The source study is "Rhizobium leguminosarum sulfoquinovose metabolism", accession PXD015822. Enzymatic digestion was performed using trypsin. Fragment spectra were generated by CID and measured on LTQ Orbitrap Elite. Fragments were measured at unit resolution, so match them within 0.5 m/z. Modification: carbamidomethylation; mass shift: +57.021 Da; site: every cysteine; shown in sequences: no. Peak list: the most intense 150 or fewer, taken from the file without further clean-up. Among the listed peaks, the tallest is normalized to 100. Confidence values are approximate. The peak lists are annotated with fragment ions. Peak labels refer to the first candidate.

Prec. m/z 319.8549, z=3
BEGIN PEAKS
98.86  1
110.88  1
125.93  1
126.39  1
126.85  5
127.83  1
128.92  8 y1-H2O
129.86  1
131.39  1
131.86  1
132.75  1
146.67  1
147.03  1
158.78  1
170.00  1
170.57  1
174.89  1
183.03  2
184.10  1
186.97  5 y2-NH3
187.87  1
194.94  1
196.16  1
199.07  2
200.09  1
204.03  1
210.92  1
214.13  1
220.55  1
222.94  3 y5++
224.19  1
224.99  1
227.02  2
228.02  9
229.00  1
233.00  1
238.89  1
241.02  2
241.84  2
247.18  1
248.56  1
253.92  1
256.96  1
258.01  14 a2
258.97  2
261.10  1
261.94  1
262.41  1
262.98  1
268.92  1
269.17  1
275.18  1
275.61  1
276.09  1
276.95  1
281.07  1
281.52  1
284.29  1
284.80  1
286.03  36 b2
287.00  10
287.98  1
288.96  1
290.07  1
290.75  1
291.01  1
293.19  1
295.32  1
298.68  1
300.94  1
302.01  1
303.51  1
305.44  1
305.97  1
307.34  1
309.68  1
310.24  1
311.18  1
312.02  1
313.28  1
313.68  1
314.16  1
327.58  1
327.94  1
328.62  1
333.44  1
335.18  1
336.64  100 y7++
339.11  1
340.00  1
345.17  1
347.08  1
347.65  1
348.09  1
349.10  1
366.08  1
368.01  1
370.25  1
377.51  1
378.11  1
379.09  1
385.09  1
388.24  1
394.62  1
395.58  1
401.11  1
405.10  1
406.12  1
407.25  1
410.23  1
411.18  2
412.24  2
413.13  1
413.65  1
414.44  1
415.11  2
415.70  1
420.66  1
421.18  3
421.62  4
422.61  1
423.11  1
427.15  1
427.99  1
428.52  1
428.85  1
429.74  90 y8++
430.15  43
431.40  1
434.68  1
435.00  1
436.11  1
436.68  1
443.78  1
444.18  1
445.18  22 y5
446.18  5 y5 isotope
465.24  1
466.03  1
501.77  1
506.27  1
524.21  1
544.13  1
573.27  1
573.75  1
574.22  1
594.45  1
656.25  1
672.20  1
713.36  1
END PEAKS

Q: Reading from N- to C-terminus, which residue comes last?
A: K = lysine.

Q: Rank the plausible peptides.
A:
1) VWVKPGSGK	0.99

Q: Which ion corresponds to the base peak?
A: m/z: 336.64 | Ion: y7++ | Description: the last 7 residues (VKPGSGK), charge 2+

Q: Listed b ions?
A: b2.